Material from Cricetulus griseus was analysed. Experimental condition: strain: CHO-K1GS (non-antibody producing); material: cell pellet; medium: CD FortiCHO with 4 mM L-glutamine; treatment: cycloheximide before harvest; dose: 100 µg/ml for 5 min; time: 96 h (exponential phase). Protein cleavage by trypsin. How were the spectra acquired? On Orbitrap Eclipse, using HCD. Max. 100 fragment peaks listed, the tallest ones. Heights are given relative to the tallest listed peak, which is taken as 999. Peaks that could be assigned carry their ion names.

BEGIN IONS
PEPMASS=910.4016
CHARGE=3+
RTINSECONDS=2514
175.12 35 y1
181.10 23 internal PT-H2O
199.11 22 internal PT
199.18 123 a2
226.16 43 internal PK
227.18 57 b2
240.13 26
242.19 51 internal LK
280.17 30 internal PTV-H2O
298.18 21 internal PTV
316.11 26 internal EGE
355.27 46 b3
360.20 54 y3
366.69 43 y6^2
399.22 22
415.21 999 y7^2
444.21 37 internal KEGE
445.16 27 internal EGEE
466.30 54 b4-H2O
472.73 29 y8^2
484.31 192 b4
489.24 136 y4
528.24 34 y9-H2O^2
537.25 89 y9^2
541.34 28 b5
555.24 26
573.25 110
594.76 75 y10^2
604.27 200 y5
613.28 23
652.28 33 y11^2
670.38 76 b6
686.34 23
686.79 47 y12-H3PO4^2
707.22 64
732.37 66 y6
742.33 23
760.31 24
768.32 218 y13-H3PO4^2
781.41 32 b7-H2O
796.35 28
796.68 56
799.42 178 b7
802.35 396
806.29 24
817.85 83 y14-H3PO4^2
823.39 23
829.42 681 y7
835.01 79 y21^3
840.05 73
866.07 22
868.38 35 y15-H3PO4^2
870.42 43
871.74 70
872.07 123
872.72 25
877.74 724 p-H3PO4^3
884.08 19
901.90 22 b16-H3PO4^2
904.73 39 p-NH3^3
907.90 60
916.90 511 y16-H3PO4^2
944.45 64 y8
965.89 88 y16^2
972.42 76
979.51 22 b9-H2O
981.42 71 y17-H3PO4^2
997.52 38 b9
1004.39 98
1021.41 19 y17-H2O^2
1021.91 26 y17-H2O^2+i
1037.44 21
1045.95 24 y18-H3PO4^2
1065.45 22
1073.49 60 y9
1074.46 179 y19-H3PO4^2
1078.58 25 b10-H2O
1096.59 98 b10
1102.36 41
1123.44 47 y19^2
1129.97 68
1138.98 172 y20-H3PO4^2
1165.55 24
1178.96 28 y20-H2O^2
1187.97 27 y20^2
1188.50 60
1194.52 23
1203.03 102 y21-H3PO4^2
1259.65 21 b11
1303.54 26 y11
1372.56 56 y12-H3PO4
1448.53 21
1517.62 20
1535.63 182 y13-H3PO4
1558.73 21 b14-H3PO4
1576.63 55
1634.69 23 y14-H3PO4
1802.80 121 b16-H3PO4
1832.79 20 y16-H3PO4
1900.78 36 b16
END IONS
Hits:
1. LLKEGEEPTVYS[Phospho]DDEDPKDENAR: 99%
Calculated monoisotopic mass: 2728.1753 Da
Backbone bonds with an ion: 19 of 22
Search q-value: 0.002
Taxon: Cricetulus griseus
Neutral mass: 2728.183 Da
Stretches of unproven order: P8-T9, N21-A22